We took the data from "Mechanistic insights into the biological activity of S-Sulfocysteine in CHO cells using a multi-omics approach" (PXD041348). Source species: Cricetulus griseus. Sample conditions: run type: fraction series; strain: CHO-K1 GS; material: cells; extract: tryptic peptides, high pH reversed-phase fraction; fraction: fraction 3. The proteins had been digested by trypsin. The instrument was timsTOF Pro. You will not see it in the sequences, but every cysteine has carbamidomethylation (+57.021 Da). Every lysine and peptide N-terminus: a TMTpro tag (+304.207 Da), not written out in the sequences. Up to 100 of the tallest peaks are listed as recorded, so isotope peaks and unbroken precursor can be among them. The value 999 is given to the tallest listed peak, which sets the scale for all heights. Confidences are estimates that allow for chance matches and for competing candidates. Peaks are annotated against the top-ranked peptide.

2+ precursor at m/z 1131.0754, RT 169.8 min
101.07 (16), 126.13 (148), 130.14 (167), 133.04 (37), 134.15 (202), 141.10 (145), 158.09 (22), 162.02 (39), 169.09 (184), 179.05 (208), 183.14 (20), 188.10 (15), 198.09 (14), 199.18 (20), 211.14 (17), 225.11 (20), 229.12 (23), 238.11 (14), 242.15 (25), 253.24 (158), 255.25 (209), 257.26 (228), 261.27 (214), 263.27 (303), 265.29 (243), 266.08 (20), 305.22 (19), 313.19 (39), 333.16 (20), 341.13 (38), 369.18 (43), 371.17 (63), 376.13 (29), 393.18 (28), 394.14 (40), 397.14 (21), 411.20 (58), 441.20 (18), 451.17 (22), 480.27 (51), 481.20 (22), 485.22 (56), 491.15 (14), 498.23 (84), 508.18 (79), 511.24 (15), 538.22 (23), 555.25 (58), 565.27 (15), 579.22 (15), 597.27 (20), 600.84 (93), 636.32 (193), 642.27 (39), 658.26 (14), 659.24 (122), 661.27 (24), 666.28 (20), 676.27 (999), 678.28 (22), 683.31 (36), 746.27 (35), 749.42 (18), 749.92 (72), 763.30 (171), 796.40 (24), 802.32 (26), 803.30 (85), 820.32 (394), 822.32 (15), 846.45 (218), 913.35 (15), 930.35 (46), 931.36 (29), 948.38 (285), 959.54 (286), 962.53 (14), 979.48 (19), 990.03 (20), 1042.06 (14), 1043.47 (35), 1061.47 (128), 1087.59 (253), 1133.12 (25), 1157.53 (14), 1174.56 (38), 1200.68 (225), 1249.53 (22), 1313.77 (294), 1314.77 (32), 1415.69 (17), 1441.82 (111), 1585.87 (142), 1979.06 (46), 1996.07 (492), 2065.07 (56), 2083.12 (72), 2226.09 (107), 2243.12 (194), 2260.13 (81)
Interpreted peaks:
y1+ +C 179.05
y2+ +S 266.08
y3+ +Q 394.14
y4+ +N 508.18
y5+ +A 579.22
y6+ +P 676.27
y7+ +S 763.30
y8+ +G 820.32
y9+ +Q 948.38
y10+ +L 1061.47
y11+ +L 1174.56
y13+ +LQ 1415.69
b3+ +TDD 636.32
b5+ +PL 846.45
b6+ +L 959.54
b7+ +Q 1087.59
b8+ +L 1200.68
b9+ +L 1313.77
b10+ +Q 1441.82
b12+ +GS 1585.87
b16+ 1996.07
b17+ +S 2083.12
y3-H2O+ 376.13
y4-NH3+ 491.15
y6-H2O+ 658.26
y6-NH3+ 659.24
y7-NH3+ 746.27
y8-H2O+ 802.32
y8-NH3+ 803.30
y10-H2O+ 1043.47
y11-NH3+ 1157.53
b16-NH3+ 1979.06
b17-H2O+ 2065.07
internal-PL 211.14
internal-PANQ 411.20
internal-DDPL 441.20
internal-PANQS 498.23
Q immonium 101.07
C(cam) immonium 133.04
reporter ion 126.13
reporter ion 130.14
reporter ion 134.15
b9+ 13C 1314.77
Assignment: TDDPLLQLLQGSPANQSC (confidence 99%)
Modifications: only the fixed ones | Mass error: +1.4 ppm | Protein: m7GpppX diphosphatase (Dcps, G3HFJ1) | Observed mass: 2260.136 Da | Residues the ladder does not order: T1-D3, P4-L5